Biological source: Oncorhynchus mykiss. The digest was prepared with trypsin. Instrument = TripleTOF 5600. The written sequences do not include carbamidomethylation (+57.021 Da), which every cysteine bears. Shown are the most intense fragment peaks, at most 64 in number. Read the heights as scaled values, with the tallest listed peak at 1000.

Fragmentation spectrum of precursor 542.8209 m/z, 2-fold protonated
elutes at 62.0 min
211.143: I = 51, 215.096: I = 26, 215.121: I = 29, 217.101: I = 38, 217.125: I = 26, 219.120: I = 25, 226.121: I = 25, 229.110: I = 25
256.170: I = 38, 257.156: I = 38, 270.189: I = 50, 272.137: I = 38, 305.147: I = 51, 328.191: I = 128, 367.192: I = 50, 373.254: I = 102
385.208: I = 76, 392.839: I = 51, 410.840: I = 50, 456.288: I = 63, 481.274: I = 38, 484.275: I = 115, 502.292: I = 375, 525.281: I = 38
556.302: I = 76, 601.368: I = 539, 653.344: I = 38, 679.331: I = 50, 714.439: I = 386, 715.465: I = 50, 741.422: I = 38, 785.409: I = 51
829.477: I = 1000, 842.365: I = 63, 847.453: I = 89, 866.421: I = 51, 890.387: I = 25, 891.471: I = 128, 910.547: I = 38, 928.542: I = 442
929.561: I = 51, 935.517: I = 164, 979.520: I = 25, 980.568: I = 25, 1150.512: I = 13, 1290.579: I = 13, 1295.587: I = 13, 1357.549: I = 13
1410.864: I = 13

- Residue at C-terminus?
  Arginine [R].

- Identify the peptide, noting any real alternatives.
  GVVDLVEVVR
How sure: near certain, 99%

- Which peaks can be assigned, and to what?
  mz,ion
373.254,y3
502.292,y4
601.368,y5
714.439,y6
829.477,y7
928.542,y8
256.170,b3
484.275,b5
257.156,y2-NH3
910.547,y8-H2O